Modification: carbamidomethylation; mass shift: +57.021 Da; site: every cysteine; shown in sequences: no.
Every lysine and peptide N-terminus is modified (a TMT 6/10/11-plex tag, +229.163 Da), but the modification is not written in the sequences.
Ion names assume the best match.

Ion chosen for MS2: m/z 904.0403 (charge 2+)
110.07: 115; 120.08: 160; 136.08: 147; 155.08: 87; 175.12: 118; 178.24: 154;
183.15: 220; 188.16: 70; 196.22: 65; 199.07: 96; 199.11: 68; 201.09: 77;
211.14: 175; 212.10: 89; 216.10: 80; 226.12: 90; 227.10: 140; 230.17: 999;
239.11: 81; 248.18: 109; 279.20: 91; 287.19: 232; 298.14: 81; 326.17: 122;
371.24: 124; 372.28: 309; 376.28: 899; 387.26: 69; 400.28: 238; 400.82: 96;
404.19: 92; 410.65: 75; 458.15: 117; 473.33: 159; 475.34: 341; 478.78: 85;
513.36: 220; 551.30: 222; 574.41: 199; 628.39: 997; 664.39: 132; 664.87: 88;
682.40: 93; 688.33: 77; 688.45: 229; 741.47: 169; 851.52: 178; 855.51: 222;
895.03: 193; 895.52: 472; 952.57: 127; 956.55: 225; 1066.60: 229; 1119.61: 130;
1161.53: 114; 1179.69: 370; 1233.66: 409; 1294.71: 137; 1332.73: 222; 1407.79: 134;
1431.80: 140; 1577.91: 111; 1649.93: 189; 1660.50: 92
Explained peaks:
ion	m/z
y1 +K	376.28
y2 +V	475.34
y3 +V	574.41
y4 +N	688.45
y5 +Y	851.52
y6 +T	952.57
y7 +N	1066.60
y8 +L	1179.69
y9 +D	1294.71
y10 +L	1407.79
b1 +G	287.19
b2 +I	400.28
b3 +L	513.36
b4 +D	628.39
b5 +L	741.47
b6 +N	855.51
b7 +T	956.55
b8 +Y	1119.61
b9 +N	1233.66
b10 +V	1332.73
b11 +V	1431.80
a2	372.28
parent-H2O 2+	895.03
parent-NH3 2+	895.52
int. NT	216.10
immonium Y	136.08
cleaved tag	230.17
Call: GILDLNTYNVVK
Match probability: 99%
Next best: none
Modifications: only the fixed ones
Theoretical neutral mass: 1806.0657 Da
Mass error: +0.2 ppm
Matched intensity: 67%
Bond coverage: 11 of 11
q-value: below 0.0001
Organism: Felis catus
Neutral mass: 1806.066 Da

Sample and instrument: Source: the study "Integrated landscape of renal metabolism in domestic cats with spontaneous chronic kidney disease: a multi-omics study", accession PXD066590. Species of origin: Felis catus. Recorded for this sample: material: kidney cortex. Digestion: trypsin. The measurements were made on Orbitrap Fusion Lumos.